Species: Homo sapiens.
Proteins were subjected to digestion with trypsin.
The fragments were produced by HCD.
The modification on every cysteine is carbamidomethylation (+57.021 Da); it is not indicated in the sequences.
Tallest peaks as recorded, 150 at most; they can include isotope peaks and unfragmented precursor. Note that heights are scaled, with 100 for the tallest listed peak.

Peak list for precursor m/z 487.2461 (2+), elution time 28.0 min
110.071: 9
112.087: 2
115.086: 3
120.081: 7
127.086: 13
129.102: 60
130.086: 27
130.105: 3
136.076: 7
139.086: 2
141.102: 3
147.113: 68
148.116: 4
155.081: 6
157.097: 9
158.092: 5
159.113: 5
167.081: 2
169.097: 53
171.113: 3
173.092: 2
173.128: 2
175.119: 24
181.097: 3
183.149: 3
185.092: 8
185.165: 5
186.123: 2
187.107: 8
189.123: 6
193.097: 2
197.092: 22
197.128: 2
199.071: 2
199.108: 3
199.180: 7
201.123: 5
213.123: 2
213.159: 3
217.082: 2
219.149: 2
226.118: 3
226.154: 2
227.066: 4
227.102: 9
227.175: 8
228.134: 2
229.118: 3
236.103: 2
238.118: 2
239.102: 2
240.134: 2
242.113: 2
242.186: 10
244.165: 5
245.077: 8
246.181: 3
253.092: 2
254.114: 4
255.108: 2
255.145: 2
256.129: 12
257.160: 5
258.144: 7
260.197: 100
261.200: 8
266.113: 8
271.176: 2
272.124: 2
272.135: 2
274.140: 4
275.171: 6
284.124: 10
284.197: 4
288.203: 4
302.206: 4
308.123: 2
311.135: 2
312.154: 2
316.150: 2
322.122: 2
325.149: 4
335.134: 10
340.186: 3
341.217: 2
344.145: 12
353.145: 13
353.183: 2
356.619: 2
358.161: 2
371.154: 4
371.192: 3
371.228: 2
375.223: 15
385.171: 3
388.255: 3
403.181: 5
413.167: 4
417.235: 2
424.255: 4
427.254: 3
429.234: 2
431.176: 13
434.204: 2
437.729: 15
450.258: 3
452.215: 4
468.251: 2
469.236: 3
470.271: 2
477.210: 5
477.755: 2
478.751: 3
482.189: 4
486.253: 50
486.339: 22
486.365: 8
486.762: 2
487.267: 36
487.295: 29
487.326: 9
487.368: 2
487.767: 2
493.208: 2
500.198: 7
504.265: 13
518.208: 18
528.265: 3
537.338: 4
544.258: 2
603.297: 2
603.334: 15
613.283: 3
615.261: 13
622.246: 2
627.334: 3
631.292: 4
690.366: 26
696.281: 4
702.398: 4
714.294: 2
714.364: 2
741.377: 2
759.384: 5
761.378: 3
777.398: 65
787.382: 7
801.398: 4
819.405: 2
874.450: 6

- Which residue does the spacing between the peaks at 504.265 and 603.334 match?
  Observed 99.069, residue mass 99.068, matched to valine (V).

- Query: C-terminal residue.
  Lysine (K).

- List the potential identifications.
  (+42.01)-GPSSVEDIK
Certainty: high, 99%

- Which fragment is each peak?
  129.102 -> y1-H2O+, 130.086 -> y1-NH3+, 130.105 -> y1-H2O+ isotope, 147.113 -> y1+, 148.116 -> y1+ isotope, 157.097 -> internal PS-CO, 159.113 -> internal SV-CO, 167.081 -> internal PS-H2O, 169.097 -> a2+, 185.092 -> internal PS, 187.107 -> internal SV, 197.092 -> b2+, 201.123 -> internal VE-CO, 217.082 -> internal ED-CO, 227.066 -> internal ED-H2O, 229.118 -> internal VE, 242.186 -> y2-H2O+, 245.077 -> internal ED, 254.114 -> internal PSS-H2O, 256.129 -> a3+, 260.197 -> y2+, 261.200 -> y2+ isotope, 266.113 -> b3-H2O+, 272.124 -> internal PSS, 274.140 -> internal SSV, 284.124 -> b3+, 316.150 -> internal SVE, 344.145 -> internal VED, 353.145 -> b4-H2O+, 358.161 -> internal EDI, 371.154 -> b4+, 371.192 -> internal PSSV, 375.223 -> y3+, 403.181 -> internal SSVE, 431.176 -> internal SVED, 437.729 -> y8++, 452.215 -> b5-H2O+, 486.253 -> y4-H2O+, 504.265 -> y4+, 603.334 -> y5+, 615.261 -> internal PSSVED, 690.366 -> y6+, 696.281 -> b7-H2O+, 714.294 -> b7+, 759.384 -> y7-H2O+, 777.398 -> y7+, 874.450 -> y8+

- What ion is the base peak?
  That peak, m/z 260.197, is y2+: the last 2 residues (IK), charge 1+.

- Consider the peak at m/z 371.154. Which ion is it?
  At m/z 371.154: b4+, corresponding to the first 4 residues (GPSS), charge 1+.

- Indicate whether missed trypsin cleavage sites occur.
  No site was missed.